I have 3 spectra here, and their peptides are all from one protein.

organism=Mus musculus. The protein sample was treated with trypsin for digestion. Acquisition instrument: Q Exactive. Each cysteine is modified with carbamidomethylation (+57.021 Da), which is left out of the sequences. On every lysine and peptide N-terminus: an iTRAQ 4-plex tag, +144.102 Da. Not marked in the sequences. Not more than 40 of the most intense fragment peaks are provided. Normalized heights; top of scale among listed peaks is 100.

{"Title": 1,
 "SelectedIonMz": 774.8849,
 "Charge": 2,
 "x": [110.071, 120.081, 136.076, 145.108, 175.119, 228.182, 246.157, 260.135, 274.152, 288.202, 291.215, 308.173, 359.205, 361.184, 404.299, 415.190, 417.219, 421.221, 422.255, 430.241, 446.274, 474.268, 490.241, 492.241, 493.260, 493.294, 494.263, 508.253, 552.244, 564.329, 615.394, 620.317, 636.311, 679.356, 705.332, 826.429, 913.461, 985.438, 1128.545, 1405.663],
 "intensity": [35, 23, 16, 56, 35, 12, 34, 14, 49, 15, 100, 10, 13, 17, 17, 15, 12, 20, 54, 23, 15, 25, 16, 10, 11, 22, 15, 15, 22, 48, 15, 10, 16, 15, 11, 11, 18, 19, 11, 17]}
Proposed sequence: EFSQSFDAAMK, confident
Marked peaks:
imm(F): 120.081
whole tag: 145.108
a1: 246.157
b1: 274.152
y1: 291.215
b2: 421.221
y2: 422.255
b3-H2O: 490.241
y3: 493.294
b3: 508.253
y4: 564.329
b4: 636.311
y5: 679.356
b5-H2O: 705.332
y6: 826.429
y7: 913.461
b7: 985.438
y9: 1128.545

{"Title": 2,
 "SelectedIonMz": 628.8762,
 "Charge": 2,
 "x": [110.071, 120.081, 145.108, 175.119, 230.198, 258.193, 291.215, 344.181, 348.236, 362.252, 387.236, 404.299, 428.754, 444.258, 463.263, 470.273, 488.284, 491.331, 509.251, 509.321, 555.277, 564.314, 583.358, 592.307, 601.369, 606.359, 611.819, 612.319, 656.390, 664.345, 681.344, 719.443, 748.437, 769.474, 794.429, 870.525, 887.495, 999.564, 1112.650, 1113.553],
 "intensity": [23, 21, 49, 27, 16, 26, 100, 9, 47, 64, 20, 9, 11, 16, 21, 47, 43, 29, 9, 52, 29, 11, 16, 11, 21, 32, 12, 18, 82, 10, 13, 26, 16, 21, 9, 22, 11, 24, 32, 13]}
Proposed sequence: LETIFFAK, confident
Marked peaks:
imm(F): 120.081
whole tag: 145.108
a1: 230.198
b1: 258.193
y1: 291.215
ETI internal: 344.181
y2: 362.252
b2: 387.236
b3-H2O: 470.273
b3: 488.284
y3: 509.321
b4-H2O: 583.358
b4: 601.369
y4: 656.390
b5: 748.437
y5: 769.474
y6: 870.525
y7: 999.564

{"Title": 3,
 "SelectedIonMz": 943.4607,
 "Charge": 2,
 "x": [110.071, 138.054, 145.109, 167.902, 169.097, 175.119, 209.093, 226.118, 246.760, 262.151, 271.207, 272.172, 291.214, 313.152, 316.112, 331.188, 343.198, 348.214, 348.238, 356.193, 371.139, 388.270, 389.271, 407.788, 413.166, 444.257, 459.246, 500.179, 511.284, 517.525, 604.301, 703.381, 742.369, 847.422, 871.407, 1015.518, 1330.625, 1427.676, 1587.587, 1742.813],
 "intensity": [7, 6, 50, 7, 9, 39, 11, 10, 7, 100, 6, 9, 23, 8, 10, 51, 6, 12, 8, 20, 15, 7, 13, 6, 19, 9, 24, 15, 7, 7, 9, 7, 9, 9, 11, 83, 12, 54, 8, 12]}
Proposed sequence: WQPGEEPAGSVVQDSR, confident
Marked peaks:
whole tag: 145.109
PA internal: 169.097
y1: 175.119
QP internal: 226.118
y2: 262.151
PAGS internal: 313.152
GEE internal: 316.112
b1: 331.188
GSVV internal: 343.198
PGEE internal: 413.166
b2: 459.246
PAGSVV internal: 511.284
y5: 604.301
y6: 703.381
b5: 742.369
y8: 847.422
b6: 871.407
y10: 1015.518
y13: 1330.625
y14: 1427.676

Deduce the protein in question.
Ubiquitin carboxyl-terminal hydrolase isozyme L5 (Uchl5, Q9WUP7).

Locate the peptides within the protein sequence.
WQPGEEPAGSVVQDSR (58-73), LETIFFAK (74-81), EFSQSFDAAMK (116-126).

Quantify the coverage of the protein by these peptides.
Residues covered: 35; residues in the protein: 329; coverage: 11%.